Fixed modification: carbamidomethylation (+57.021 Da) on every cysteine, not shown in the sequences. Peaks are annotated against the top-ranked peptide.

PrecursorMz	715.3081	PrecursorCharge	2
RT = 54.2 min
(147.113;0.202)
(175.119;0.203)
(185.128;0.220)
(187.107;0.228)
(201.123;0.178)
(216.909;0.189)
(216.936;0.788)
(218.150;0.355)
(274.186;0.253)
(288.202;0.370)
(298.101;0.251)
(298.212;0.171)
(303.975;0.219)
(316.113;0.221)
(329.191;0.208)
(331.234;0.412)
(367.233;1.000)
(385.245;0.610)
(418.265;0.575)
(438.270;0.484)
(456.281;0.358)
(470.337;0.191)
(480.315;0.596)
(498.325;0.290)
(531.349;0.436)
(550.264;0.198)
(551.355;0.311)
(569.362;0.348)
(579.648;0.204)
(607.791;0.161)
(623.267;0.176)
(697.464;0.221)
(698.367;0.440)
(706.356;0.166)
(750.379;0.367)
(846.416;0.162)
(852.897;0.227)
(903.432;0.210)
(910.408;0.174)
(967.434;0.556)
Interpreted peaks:
175.119 y1 +R
288.202 y2 +L
550.264 y4 +M[Oxidation]D
750.379 y6 +TV
910.408 y7 +C
967.434 y8 +G
316.113 b3 +EGE
846.416 y7-CH4SO
903.432 y8-CH4SO
298.101 b3-H2O
Top candidate: EGEFGCTVM[Oxidation]DLR
Posterior probability: 99%
Formula: C58H92N16O22S2; Monoisotopic mass: 1428.6014 Da; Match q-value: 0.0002; Source protein: Plasma membrane calcium-transporting ATPase 4 (ATP2B4, D3K0R6); Neutral mass: 1428.602 Da; Stretches of unproven order: E1-E3, T7-V8, M9-D10

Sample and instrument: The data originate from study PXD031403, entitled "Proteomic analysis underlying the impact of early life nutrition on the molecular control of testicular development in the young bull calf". The material is from Bos taurus. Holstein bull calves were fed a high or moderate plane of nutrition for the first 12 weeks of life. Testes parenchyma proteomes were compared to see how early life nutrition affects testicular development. Recorded for this sample: material: testes parenchyma. Protein digestion was performed with trypsin. Precursors were fragmented using HCD; instrument: Q Exactive.